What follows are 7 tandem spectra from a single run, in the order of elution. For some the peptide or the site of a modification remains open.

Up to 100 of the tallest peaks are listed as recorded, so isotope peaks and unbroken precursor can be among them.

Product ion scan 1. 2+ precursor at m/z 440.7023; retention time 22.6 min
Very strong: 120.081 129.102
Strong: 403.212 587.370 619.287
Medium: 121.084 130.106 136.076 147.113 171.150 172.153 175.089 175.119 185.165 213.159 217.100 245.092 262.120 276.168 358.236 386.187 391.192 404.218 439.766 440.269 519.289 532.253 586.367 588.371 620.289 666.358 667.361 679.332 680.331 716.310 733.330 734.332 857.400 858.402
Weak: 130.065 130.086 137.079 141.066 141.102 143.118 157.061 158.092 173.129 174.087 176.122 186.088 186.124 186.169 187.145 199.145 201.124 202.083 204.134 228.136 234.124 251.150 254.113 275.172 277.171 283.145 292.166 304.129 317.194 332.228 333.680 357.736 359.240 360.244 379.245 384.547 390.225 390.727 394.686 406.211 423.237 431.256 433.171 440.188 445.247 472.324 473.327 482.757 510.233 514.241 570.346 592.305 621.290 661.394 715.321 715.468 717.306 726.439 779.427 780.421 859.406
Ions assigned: 175.119 y1, 403.212 y3, 532.253 y4, 619.287 y5, 733.330 y6, 262.120 b2, 158.092 y1-17, 386.187 y3-17, 514.241 y4-18, 715.321 y6-18, 716.310 y6-17, 245.092 b2-17, 234.124 a2, 120.081 imm(F), 121.084 imm(F) M+1, 176.122 y1 M+1, 404.218 y3 M+1, 620.289 y5 M+1, 621.290 y5 M+2, 734.332 y6 M+1
First choice: FNSQ[Deamidated]PMR, probability 99%
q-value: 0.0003
Protein match: Vitellogenin domain-containing protein (apobb.1, A0A8C4GX89)

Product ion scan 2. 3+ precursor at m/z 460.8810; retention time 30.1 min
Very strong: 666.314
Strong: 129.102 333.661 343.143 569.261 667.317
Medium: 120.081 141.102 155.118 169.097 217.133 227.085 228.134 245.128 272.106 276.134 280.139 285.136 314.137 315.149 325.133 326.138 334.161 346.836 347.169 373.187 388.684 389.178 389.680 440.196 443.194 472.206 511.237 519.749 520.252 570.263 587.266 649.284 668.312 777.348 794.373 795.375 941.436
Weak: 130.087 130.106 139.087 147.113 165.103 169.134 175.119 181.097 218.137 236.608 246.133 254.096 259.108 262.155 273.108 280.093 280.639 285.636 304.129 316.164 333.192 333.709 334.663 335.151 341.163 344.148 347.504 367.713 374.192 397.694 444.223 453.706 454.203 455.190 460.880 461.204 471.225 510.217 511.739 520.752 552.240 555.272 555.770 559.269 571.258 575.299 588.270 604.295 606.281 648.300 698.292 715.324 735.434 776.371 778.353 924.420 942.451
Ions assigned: 175.119 y1, 335.151 y2, 472.206 y3, 236.608 y3^2+, 569.261 y4, 285.136 y4^2+, 666.314 y5, 333.661 y5^2+, 794.373 y6, 397.694 y6^2+, 941.436 y7, 471.225 y7^2+, 519.749 y8^2+, 346.836 y8^3+, 555.272 y9^2+, 272.106 b2, 343.143 b3, 440.196 b4, 587.266 b5, 715.324 b6, 552.240 y4-17, 649.284 y5-17, 777.348 y6-17, 389.178 y6-17^2+, 924.420 y7-17, 511.237 y8-17^2+, 254.096 b2-18, 325.133 b3-18, 698.292 b6-17, 315.149 a3, 559.269 a5, 460.880 parent^3+, 141.102 AP-28 internal, 169.097 AP internal, 217.133 PF-28 internal, 245.128 PF internal, 276.134 FQ internal, 316.164 APF internal, 373.187 PFQ internal, 444.223 APFQ internal, 120.081 imm(F), 218.137 PF-28 internal M+1, 246.133 PF internal M+1, 273.108 b2 M+1, 285.636 y4^2+ M+1, 326.138 b3-18 M+1, 334.161 y5^2+ M+1, 334.663 y5^2+ M+2, 344.148 b3 M+1, 347.169 y8^3+ M+1, 347.504 y8^3+ M+2, 374.192 PFQ internal M+1, 389.680 y6-17^2+ M+1, 511.739 y8-17^2+ M+1, 520.252 y8^2+ M+1, 520.752 y8^2+ M+2, 555.770 y9^2+ M+1, 570.263 y4 M+1, 588.270 b5 M+1, 667.317 y5 M+1, 778.353 y6-17 M+1, 795.375 y6 M+1
First choice: C[Pyro-carbamidomethyl]KAPFQPPHC[Carbamidomethyl]R, probability 75%

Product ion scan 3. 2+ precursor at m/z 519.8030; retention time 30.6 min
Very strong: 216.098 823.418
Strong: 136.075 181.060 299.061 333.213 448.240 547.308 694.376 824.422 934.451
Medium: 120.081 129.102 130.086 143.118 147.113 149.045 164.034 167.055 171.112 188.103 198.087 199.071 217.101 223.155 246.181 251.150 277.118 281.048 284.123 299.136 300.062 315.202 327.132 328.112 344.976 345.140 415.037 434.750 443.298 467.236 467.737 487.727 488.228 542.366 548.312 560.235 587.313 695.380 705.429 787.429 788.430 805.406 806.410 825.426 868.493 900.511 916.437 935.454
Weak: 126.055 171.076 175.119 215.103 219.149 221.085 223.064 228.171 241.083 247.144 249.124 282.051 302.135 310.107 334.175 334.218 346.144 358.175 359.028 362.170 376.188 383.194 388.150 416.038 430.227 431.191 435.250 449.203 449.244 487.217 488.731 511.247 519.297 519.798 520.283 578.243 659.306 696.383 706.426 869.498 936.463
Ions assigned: 147.113 y1, 315.202 y3, 443.298 y4, 542.366 y5, 705.429 y6, 868.493 y7, 434.750 y7^2+, 171.112 b2, 334.175 b3, 129.102 y1-18, 130.086 y1-17, 143.118 a2, 136.075 imm(Y), 435.250 y7^2+ M+1, 706.426 y6 M+1, 869.498 y7 M+1
First choice: GLYYVKPAK, probability 95%
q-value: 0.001
Specificity: one end was not made by the enzyme

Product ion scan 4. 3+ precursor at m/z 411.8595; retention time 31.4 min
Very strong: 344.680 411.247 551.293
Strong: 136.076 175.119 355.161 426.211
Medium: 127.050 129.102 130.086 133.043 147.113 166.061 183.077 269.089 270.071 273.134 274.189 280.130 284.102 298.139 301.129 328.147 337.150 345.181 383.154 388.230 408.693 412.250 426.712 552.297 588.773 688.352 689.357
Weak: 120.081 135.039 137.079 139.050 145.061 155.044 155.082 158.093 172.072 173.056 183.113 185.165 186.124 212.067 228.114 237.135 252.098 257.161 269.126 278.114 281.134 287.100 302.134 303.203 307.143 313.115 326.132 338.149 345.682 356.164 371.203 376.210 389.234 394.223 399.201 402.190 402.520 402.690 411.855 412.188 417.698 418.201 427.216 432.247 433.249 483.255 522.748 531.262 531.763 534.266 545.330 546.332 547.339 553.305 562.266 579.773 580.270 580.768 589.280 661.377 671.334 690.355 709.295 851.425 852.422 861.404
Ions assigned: 175.119 y1, 274.189 y2, 388.230 y3, 551.293 y4, 688.352 y5, 344.680 y5^2+, 426.211 y6^2+, 531.262 y8^2+, 588.773 y9^2+, 173.056 b2, 270.071 b3, 383.154 b4, 158.093 y1-17, 257.161 y2-17, 371.203 y3-17, 534.266 y4-17, 417.698 y6-17^2+, 522.748 y8-17^2+, 579.773 y9-18^2+, 155.044 b2-18, 145.061 a2, 355.161 a4, 273.134 YH-28 internal, 278.114 YN internal, 301.129 YH internal, 326.132 DD[Dehydrated]I internal, 136.076 imm(Y), 137.079 imm(Y) M+1, 302.134 YH internal M+1, 345.181 y5^2+ M+1, 345.682 y5^2+ M+2, 356.164 a4 M+1, 389.234 y3 M+1, 418.201 y6-17^2+ M+1, 426.712 y6^2+ M+1, 427.216 y6^2+ M+2, 531.763 y8^2+ M+1, 552.297 y4 M+1, 553.305 y4 M+2, 580.270 y9-18^2+ M+1, 580.768 y9-18^2+ M+2, 589.280 y9^2+ M+1, 689.357 y5 M+1, 690.355 y5 M+2
First choice: GDD[Dehydrated]IYHYNVR, probability 85%
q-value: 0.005

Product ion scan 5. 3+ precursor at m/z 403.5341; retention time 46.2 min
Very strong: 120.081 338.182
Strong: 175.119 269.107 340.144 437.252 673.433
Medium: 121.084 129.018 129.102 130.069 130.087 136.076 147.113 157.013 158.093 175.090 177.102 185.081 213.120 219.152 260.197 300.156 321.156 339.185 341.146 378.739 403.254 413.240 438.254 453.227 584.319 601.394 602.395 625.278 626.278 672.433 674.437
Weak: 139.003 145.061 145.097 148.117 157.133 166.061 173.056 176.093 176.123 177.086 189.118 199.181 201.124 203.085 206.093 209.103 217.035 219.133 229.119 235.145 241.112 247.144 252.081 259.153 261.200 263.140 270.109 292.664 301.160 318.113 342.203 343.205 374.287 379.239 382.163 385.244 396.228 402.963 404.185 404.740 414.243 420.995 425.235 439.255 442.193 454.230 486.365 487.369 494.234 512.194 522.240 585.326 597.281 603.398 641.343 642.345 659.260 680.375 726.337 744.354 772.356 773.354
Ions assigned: 175.119 y1, 338.182 y2, 437.252 y3, 219.133 y3^2+, 584.319 y4, 292.664 y4^2+, 641.343 y5, 269.107 b2, 340.144 b3, 453.227 b4, 625.278 b6, 772.356 b7, 158.093 y1-17, 321.156 y2-17, 241.112 a2, 425.235 a4, 597.281 a6, 744.354 a7, 145.061 N[Deamidated]G-28 internal, 173.056 N[Deamidated]G internal, 201.124 IN[Deamidated]-28 internal, 209.103 HA internal, 219.152 FV-28 internal, 229.119 IN[Deamidated] internal, 235.145 VY-28 internal, 247.144 FV internal, 263.140 VY internal, 300.156 AIN[Deamidated] internal, 120.081 imm(F), 136.076 imm(Y), 121.084 imm(F) M+1, 176.123 y1 M+1, 270.109 b2 M+1, 339.185 y2 M+1, 341.146 b3 M+1, 438.254 y3 M+1, 439.255 y3 M+2, 454.230 b4 M+1, 585.326 y4 M+1, 626.278 b6 M+1, 642.345 y5 M+1, 773.354 b7 M+1
First choice: MHAIN[Deamidated]GFVYR, probability 99%
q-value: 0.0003
Protein match: Hephaestin (cp, A0A8C4EIT7)

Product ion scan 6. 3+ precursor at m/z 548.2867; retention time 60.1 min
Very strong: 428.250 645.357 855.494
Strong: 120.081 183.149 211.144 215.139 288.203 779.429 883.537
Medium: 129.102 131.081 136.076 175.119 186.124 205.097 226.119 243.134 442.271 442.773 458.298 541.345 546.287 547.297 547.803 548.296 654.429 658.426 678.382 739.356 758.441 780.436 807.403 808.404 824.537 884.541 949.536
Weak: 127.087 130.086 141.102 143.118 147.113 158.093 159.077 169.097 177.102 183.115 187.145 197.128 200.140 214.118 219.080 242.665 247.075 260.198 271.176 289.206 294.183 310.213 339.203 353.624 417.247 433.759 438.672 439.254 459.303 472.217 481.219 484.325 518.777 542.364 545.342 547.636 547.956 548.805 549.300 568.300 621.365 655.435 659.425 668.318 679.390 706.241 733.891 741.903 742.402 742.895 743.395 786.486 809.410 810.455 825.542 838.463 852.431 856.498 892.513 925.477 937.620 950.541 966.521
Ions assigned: 175.119 y1, 288.203 y2, 484.325 y4, 242.665 y4^2+, 541.345 y5, 271.176 y5^2+, 654.429 y6, 824.537 y8, 937.620 y9, 742.895 y13^2+, 159.077 b2, 706.241 b6, 353.624 b6^2+, 438.672 b8^2+, 158.093 y1-17, 733.891 y13-18^2+, 131.081 a2, 289.206 y2 M+1, 655.435 y6 M+1, 743.395 y13^2+ M+1, 825.542 y8 M+1
First choice: SAEEQHLGILGPVLR with an aluminium ion in place of three protons (+23.958 Da); the site is not settled, probability 40%

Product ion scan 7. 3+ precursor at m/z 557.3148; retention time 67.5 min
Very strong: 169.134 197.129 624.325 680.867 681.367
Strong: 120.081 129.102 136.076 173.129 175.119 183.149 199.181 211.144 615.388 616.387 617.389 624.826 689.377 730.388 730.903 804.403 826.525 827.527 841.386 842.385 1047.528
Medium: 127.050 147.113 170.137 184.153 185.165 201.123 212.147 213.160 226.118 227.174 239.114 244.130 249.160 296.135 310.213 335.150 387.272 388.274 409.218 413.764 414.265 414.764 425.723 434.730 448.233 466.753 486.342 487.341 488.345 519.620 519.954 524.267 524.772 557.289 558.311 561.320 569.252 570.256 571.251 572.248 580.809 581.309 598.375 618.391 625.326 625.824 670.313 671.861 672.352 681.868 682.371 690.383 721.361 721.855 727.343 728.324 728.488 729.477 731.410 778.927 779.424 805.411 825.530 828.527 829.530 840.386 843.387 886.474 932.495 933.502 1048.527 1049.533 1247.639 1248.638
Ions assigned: nothing assigned
First choice: no confident match

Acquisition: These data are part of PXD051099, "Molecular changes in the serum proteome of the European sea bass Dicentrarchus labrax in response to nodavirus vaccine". Source species: Dicentrarchus labrax. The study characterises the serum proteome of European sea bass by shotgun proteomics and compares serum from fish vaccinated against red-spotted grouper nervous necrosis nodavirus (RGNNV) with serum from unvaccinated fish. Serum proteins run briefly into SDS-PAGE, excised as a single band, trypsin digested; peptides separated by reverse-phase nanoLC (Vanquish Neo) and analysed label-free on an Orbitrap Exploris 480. Sample conditions: material: blood serum. Protease used: trypsin. Source instrument: Orbitrap Exploris 480.